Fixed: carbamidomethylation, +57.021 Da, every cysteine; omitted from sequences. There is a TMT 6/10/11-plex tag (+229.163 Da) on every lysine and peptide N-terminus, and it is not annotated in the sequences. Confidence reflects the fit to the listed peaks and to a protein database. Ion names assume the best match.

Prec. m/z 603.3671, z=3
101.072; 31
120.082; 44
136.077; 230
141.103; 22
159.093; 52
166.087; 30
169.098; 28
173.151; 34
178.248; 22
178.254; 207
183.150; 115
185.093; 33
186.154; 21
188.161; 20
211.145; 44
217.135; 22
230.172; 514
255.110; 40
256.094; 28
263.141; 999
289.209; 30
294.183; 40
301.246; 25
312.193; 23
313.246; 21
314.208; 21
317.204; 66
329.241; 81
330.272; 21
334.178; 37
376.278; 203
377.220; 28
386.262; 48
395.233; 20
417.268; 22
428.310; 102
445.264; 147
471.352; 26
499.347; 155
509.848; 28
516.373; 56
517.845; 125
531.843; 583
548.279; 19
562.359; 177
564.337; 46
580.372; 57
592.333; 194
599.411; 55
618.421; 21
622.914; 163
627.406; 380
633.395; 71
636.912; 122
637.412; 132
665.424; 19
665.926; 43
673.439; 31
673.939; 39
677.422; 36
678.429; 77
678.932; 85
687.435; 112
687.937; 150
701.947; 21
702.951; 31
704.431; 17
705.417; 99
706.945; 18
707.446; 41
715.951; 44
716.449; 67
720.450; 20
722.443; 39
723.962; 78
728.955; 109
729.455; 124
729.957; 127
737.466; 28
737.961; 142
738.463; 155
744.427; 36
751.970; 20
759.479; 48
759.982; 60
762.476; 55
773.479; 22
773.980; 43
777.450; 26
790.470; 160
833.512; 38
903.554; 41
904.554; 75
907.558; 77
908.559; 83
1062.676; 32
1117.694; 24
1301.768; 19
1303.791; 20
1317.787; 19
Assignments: 166.087 (y1 +F); 263.141 (y2 +P); 334.178 (y3 +A); 317.204 (b1 +S); 445.264 (b2 +Q); 592.333 (b3 +F); 705.417 (b4 +I); 1062.676 (b5 +K); 531.843 (b5++); 580.372 (b6++ +P); 636.912 (b7++ +I); 687.435 (b8++ +T); 737.961 (b9++ +T); 773.479 (b10++ +A); 678.429 (b8-H2O++); 728.955 (b9-H2O++); 289.209 (a1); 417.268 (a2); 564.337 (a3); 677.422 (a4); 294.183 (internal PIT-H2O); 312.193 (internal PIT); 618.421 (internal FIK); 101.072 (imm Q); 120.082 (imm F); 230.172 (intact tag); 637.412 (b7++ iso1); 678.932 (b8-H2O++ iso1); 687.937 (b8++ iso1); 729.455 (b9-H2O++ iso1); 729.957 (b9-H2O++ iso2); 738.463 (b9++ iso1)
What it could be:
1) SQFIKPITTAPF, 99%
Precursor error: +8.0 ppm; Neutral mass: 1807.079 Da; Order not fixed by the main ion series: none

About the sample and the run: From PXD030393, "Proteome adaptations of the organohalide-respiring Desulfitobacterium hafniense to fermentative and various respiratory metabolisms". Species of origin: Desulfitobacterium hafniense DCB-2. Sample conditions: strain: DCB-2; material: cells; extract: OFF-Gel peptide fraction; fraction: 12. Enzymatic digestion was performed using trypsin. For these measurements the instrument was Orbitrap Fusion Lumos and fragmentation was done by HCD.